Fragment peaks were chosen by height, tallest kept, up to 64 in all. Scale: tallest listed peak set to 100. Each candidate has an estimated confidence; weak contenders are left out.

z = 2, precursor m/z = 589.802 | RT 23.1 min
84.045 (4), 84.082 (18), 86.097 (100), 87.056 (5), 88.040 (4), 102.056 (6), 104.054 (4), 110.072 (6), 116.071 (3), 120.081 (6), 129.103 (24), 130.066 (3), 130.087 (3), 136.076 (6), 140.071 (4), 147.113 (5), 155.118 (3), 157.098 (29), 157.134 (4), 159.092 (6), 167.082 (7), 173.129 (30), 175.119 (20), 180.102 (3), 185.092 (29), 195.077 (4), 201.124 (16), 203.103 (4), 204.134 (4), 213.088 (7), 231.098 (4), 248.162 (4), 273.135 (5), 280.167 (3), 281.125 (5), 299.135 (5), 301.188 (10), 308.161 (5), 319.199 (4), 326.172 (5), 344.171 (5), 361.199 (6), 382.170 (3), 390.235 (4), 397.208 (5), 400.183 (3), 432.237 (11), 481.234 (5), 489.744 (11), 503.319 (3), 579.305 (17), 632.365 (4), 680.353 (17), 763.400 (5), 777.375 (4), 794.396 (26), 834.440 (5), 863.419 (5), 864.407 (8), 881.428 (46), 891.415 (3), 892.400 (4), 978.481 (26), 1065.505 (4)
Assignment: ISPSNTFAWR
P(correct): 99%
Alternative assignments: none
Modified residues: none; Formula: C54H79N15O15; Calculated monoisotopic mass: 1177.5880 Da; Matched intensity: 70%; Cleavages seen: 9 of 9; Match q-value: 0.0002; Taxon: Nitrospira moscoviensis; Neutral mass: 1177.589 Da
Fragment annotation: 86.097 imm L/I, 881.428 y7, 173.129 a2, 185.092 int(SP), 157.098 int(SP-CO), 978.481 y8, 794.396 y6, 175.119 y1, 579.305 y4, 680.353 y5, 201.124 b2, 432.237 y3, 489.744 y8(2+), 864.407 y7-NH3, 167.082 int(SP-H2O), 361.199 y2, 120.081 imm F, 159.092 imm W, 863.419 y7-H2O, 87.056 imm N, 281.125 int(PSN-H2O), 299.135 int(PSN), 344.171 y2-NH3, 777.375 y6-NH3, 1065.505 y9, 400.183 int(PSNT), 280.167 b3-H2O

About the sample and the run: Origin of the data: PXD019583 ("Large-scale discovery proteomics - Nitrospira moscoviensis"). The sample under study is from Nitrospira moscoviensis. Sample details: strain: M-1; genome: NZ_CP011801.1; material: cells; medium: NOB mineral salts medium with nitrite; setting: membrane bioreactor, steady state; extract: membrane protein fraction (DDM solubilised). Protein digestion was performed with trypsin. The experiment used Q Exactive as its mass spectrometer.